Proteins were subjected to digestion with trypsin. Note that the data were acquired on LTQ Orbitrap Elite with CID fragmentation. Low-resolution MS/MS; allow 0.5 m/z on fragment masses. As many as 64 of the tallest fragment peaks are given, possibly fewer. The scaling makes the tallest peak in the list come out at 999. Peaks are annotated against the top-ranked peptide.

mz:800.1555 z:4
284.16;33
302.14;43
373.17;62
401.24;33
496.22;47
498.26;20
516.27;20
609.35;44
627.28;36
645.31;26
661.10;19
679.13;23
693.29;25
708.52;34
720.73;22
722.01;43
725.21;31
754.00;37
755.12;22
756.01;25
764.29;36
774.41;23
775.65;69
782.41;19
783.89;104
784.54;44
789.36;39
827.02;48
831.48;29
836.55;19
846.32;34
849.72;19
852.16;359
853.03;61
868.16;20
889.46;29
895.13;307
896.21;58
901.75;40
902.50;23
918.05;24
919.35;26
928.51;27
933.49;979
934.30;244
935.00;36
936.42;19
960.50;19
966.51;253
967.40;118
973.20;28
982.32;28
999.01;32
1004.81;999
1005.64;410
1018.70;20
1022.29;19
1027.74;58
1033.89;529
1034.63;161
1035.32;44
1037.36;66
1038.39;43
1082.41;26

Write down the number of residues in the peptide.
The peptide has 29 residues.

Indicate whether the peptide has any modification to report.
None to report.

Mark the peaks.
y27^3 1004.81, y25^3 933.49, y28^3 1033.89, y23^3 852.16, y24^3 895.13, y26^3 966.51, y21^3 783.89, y4 496.22, b10 1035.32, y5 609.35, b3 302.14, b6-18 627.28, y6 708.52, b3-18 284.16, b4 401.24, b6 645.31, y16^2 918.05, b7-18 774.41, b5 516.27, b9 936.42

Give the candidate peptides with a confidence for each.
VSDVDEFGSVEAQEEKKRSGAIQVLSSFR (prob. 99%)

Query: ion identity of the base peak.
m/z 1004.81: y27^3, the last 27 residues (DVDEFGSVEAQEEKKRSGAIQVLSSFR), charge 3+.

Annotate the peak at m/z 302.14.
At m/z 302.14 the ion is b3, which denotes the first 3 residues (VSD), charge 1+.

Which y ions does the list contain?
y4, y5, y6, y16, y21, y23, y24, y25, y26, y27 and y28.